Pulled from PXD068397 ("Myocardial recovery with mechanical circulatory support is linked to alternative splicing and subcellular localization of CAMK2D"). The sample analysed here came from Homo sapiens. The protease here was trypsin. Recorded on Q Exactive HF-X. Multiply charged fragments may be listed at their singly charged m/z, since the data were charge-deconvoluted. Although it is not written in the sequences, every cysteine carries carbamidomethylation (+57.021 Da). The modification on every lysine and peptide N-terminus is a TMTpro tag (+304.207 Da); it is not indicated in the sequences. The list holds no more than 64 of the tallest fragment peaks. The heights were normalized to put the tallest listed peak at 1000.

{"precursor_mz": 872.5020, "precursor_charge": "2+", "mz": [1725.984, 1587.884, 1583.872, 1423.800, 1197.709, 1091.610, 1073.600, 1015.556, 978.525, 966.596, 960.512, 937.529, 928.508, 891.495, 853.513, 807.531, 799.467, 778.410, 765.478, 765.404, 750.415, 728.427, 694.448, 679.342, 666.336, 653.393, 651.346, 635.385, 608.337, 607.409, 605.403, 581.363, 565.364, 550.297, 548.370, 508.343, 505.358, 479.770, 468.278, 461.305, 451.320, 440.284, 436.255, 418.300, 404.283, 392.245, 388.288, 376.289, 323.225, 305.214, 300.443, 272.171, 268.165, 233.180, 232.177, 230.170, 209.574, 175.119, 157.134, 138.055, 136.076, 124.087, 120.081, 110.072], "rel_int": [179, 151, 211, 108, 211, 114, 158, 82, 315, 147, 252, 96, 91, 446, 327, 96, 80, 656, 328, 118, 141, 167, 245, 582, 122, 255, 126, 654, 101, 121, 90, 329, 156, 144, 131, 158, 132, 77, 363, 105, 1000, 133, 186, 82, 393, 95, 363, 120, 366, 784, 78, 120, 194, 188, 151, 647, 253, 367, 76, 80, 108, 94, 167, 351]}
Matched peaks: 451.320 is y_1 +K; 653.393 is y_2 +W(ox); 853.513 is y_4 +SL; 966.596 is y_5 +I; 436.255 is b_1 +M; 550.297 is b_2 +N; 679.342 is b_3 +E; 778.410 is b_4 +V; 891.495 is b_5 +I; 978.525 is b_6 +S; 1091.610 is b_7 +L; 635.385 is y_2-H2O; 960.512 is b_6-H2O; 1073.600 is b_7-H2O; 651.346 is a_3; 750.415 is a_4; 305.214 is cleaved tag
Putative peptide: MNEVISLW(ox)K (fairly confident, 90%)
Calculated mass: 1742.9886 Da | Mass error: +0.5 ppm | Share of listed intensity explained: 43% | Backbone bonds with an ion: 8 of 8 | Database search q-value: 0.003 | Source protein: Spectrin alpha chain, non-erythrocytic 1 (SPTAN1, Q13813) | Measured neutral mass: 1742.989 Da